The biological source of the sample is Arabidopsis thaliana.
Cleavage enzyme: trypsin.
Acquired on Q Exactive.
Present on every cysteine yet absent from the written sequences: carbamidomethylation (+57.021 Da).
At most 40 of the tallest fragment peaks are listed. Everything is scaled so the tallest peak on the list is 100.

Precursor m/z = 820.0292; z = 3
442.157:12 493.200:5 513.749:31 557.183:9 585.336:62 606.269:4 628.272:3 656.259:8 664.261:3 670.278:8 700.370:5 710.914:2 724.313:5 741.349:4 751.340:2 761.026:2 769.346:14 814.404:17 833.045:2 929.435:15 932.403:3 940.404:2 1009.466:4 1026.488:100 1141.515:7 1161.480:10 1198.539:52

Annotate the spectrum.
442.157 = DPDN internal, 513.749 = y9 2+, 585.336 = y5, 670.278 = b5, 700.370 = y6, 741.349 = a6, 751.340 = b6-H2O, 769.346 = b6, 814.404 = y7, 929.435 = y8, 932.403 = b7, 1009.466 = y9-NH3, 1026.488 = y9, 1141.515 = y10, 1161.480 = b9, 1198.539 = y11

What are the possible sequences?
IYDYDVYNDVGDPDNDPELAR
Assignment confidence: 0.99